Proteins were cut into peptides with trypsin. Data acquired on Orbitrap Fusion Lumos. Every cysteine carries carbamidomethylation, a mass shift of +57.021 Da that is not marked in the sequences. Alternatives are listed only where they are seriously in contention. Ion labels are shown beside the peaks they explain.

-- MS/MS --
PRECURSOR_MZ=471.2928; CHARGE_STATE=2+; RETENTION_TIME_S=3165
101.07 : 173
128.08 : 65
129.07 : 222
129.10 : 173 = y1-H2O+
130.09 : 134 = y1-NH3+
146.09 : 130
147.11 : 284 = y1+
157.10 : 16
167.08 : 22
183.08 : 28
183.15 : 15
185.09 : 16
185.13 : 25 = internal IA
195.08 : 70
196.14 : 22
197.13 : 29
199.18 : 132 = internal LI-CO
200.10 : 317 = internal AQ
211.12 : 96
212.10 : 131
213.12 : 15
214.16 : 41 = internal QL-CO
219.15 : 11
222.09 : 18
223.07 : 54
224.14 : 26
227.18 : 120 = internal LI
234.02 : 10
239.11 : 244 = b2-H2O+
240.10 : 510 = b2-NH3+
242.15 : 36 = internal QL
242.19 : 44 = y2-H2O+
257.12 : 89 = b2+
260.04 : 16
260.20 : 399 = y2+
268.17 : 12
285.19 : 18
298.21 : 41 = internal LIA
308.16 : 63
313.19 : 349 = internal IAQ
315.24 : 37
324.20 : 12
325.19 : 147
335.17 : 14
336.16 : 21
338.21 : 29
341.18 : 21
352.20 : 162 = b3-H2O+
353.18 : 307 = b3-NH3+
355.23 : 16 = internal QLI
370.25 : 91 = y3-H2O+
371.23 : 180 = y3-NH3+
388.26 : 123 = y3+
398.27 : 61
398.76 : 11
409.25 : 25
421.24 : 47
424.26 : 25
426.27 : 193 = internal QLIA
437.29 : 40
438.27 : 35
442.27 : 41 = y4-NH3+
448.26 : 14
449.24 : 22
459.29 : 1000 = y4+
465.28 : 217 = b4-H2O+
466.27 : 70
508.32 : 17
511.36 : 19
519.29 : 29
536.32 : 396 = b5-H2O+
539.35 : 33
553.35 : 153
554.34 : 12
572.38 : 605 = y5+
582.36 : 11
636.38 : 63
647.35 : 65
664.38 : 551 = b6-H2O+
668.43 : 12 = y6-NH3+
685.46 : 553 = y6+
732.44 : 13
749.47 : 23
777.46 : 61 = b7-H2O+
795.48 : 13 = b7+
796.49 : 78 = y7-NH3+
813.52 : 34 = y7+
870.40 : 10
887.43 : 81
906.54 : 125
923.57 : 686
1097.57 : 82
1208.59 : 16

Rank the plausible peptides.
QQLIAQIK (confidence 0.99)

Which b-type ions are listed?
b2 and b7.

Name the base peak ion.
m/z: 459.29 | Ion: y4+ | Description: the last 4 residues (AQIK), charge 1+

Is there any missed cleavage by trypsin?
None present.